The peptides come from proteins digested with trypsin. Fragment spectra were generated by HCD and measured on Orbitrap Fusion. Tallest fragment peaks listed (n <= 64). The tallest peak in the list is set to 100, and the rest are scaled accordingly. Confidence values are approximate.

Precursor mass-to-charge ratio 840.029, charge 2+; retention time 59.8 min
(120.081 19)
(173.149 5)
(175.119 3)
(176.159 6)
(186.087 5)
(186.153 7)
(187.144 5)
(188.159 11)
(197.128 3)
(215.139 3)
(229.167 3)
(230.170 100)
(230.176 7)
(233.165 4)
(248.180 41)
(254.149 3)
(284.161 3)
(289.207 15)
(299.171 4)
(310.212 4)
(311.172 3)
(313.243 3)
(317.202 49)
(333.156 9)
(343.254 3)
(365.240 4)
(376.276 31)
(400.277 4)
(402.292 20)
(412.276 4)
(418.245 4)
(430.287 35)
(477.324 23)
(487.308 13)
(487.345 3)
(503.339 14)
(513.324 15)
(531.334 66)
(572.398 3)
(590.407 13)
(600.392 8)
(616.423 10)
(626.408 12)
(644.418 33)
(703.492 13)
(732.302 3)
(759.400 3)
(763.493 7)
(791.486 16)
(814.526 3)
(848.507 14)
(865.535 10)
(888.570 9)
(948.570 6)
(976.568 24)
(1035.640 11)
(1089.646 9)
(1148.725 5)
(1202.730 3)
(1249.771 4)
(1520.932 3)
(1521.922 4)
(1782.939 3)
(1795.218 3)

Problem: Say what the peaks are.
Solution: 376.276 -> y1 +K[+229.1629] | 477.324 -> y2 +T | 590.407 -> y3 +L | 703.492 -> y4 +L | 888.570 -> y6 +GQ | 1035.640 -> y7 +F | 1148.725 -> y8 +L | 1249.771 -> y9 +T | 317.202 -> b1 +[+229.1629]-S | 430.287 -> b2 +L | 531.334 -> b3 +T | 644.418 -> b4 +L | 791.486 -> b5 +F | 848.507 -> b6 +G | 976.568 -> b7 +Q | 1089.646 -> b8 +L | 1202.730 -> b9 +L | 572.398 -> y3-H2O | 814.526 -> y5-NH3 | 412.276 -> b2-H2O | 513.324 -> b3-H2O | 626.408 -> b4-H2O | 289.207 -> a1 | 402.292 -> a2 | 503.339 -> a3 | 616.423 -> a4 | 763.493 -> a5 | 948.570 -> a7 | 186.087 -> internal GQ | 187.144 -> internal LT-CO | 197.128 -> internal LT-H2O | 215.139 -> internal LT | 299.171 -> internal GQL | 333.156 -> internal FGQ | 120.081 -> immonium F | 230.170 -> tag ion

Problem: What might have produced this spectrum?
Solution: {"[+229.1629]-SLTLFGQLLTK[+229.1629]": "99%"}